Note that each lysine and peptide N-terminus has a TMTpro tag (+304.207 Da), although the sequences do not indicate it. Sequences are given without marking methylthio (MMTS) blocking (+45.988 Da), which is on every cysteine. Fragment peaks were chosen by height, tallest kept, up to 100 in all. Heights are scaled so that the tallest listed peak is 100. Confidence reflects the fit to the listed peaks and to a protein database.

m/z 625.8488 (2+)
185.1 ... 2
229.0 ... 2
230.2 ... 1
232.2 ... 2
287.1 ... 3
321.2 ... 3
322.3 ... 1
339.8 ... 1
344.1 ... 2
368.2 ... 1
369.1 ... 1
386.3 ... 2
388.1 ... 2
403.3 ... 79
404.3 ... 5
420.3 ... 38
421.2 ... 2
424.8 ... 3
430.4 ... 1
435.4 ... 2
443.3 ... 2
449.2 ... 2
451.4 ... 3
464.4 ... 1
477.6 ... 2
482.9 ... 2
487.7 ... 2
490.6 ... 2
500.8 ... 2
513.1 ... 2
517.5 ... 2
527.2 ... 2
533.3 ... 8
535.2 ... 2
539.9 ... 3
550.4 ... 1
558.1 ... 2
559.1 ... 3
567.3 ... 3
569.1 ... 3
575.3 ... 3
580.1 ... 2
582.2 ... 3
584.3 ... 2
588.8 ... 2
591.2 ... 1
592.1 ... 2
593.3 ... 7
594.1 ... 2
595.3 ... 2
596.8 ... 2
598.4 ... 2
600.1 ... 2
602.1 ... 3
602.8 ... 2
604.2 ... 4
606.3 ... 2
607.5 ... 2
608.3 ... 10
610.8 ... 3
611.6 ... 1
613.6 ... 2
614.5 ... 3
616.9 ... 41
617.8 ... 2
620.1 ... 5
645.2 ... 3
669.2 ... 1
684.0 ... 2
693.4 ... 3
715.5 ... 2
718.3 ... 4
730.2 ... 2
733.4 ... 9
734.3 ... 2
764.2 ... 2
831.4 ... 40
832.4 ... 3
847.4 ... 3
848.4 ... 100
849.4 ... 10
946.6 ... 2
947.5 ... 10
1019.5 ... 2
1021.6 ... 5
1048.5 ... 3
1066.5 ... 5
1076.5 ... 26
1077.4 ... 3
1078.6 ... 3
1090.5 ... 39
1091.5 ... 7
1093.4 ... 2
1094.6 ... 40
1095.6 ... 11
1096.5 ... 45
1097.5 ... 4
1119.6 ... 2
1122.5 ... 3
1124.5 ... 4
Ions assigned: 403.3 -> y3 +VER, 718.3 -> y6 +SID, 831.4 -> y7 +I, 420.3 -> b1 +D, 533.3 -> b2 +I, 733.4 -> b4 +SI, 848.4 -> b5 +D, 947.5 -> b6 +V, 1076.5 -> b7 +E, 287.1 -> y2-NH3, 616.9 -> precursor-H2O++, 404.3 -> y3 M+1, 421.2 -> b1 M+1, 734.3 -> b4 M+1, 832.4 -> y7 M+1, 849.4 -> b5 M+1, 1077.4 -> b7 M+1
Leading candidate: DISIDVER
Confidence: 99%
Modified residues: only the fixed ones
Monoisotopic mass: 1249.6839 Da
Bonds covered: 6 of 7
From protein: Biorientation of chromosomes in cell division protein 1-like 1 (BOD1L1, Q8NFC6)
Location: 1468-1475
Taxon: Homo sapiens

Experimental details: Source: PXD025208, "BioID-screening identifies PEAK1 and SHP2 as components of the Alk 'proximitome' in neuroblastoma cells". The origin of the sample is Homo sapiens. Experimental condition: strain: neuroblastoma cell line expressing inducible ALK-BirA*; material: cells; extract: streptavidin pull-down of biotinylated proteins. Enzyme used for proteolysis: trypsin. The mass spectrometer used was Orbitrap Fusion Lumos, with CID as the fragmentation method. MS2 resolution: low (0.5 m/z tolerance).